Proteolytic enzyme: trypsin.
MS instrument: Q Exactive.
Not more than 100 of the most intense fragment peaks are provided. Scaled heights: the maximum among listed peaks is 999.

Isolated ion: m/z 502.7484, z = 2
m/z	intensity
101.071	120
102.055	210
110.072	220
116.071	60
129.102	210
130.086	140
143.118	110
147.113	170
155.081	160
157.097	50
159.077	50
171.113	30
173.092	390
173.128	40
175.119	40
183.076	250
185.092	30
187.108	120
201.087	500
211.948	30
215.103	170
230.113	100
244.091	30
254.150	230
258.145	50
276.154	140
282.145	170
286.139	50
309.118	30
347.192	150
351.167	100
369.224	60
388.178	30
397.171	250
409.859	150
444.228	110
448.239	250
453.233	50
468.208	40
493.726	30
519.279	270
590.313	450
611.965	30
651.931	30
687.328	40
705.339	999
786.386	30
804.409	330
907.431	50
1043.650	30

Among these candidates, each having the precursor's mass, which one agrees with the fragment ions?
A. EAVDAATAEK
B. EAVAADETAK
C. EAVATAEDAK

Answer: A

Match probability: 99%
Assigned peaks: y1 147.113, y2 276.154, y3 347.192, y4 448.239, y5 519.279, y6 590.313, y7 705.339, y8 804.409, b2 201.087, y1-H2O 129.102, y1-NH3 130.086, y2-H2O 258.145, y7-H2O 687.328, b2-H2O 183.076, b3-H2O 282.145, b4-H2O 397.171, b5-H2O 468.208, a1 102.055, a2 173.092, AV-CO internal 143.118, AV internal 171.113, VD-CO internal 187.108, VD internal 215.103, AVD internal 286.139